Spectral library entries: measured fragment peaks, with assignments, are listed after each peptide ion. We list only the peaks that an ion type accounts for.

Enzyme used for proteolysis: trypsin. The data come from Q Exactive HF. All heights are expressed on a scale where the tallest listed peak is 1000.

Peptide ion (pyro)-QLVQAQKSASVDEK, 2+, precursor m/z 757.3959
	129.102 <1000> [y(1)-H2O]
	130.086 <207> [y(1)-NH3]
	147.113 <284> [y(1)]
	228.134 <323> [int VQ]
	258.145 <522> [y(2)-H2O]
	276.154 <555> [y(2)]
	324.192 <336> [b(3)]
	373.172 <156> [y(3)-H2O]
	391.181 <259> [y(3)]
	452.251 <321> [b(4)]
	490.254 <146> [y(4)]
	523.283 <202> [b(5)]
	577.281 <154> [y(5)]
	735.350 <335> [y(7)]
	863.448 <146> [y(8)]
Match confidence: 99%

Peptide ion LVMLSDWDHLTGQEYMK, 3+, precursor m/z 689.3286
	129.102 <248> [y(1)-H2O]
	130.086 <151> [y(1)-NH3]
	136.075 <390> [Y immonium]
	147.112 <204> [y(1)]
	159.092 <164> [W immonium]
	185.164 <1000> [a(2)]
	213.160 <613> [b(2)]
	217.137 <463> [int ML-CO]
	245.130 <99> [int ML]
	278.153 <187> [y(2)]
	441.214 <137> [y(3)]
	755.330 <158> [y(6)]
	856.379 <239> [y(7)]
	969.458 <93> [y(8)]
	1106.534 <136> [y(9)]
Match confidence: 99%

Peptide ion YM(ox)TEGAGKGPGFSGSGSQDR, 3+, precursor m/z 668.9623
	120.081 <175> [F immonium]
	136.076 <1000> [Y immonium]
	175.119 <497> [y(1)]
	212.103 <133> [int GPG]
	247.108 <165> [b(2)-CH4SO]
	288.119 <99> [int TEG]
	311.106 <230> [b(2)]
	562.258 <90> [y(5)]
	649.290 <119> [y(6)]
	706.315 <321> [y(7)]
	793.345 <453> [y(8)]
	940.405 <93> [y(9)]
	997.433 <103> [y(10)]
	1094.488 <353> [y(11)]
	1151.508 <426> [y(12)]
Match confidence: 99%